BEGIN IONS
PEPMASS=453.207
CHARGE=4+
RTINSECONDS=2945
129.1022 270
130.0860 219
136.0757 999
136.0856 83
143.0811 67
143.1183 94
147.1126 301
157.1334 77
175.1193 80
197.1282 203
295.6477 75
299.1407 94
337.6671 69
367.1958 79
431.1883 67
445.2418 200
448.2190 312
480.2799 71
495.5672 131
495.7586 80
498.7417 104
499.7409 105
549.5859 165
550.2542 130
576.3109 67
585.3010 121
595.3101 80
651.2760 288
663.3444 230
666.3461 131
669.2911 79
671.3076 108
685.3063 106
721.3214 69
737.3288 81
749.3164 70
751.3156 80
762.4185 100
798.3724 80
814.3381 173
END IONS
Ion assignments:
147.1126,y1
798.3724,y6
448.2190,y7++
498.7417,y8++
549.5859,y13+++
814.3381,b6
129.1022,y1-H2O
130.0860,y1-NH3
299.1407,a2
136.0757,imm Y
Best candidate: YYRDTDTPGRC(cam)FMK
Match probability: 0.90
Calculated monoisotopic mass: 1808.7974 Da
Explained intensity: 46%
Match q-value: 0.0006
Observed mass: 1808.799 Da
Stretches of unproven order: Y2-D6, G9-M13

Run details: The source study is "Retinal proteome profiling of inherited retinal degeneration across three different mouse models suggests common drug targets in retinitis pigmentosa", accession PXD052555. Biological source: Mus musculus. Frozen retinas ground in liquid nitrogen, lysed in SDC buffer, reduced with TCEP, alkylated with chloroacetamide, digested with Lys-C and trypsin, desalted on C18; label-free DDA LC-MS/MS on Q Exactive, MaxQuant/MaxLFQ quantification. The sample: material: retina; genotype: wild type; health: healthy; time: postnatal day 38; setting: dark rearing to postnatal day 28, then cyclic light rearing for 9 days; sex: male. enzyme=trypsin. Mass spectrometer: Q Exactive. Fragmentation method: HCD.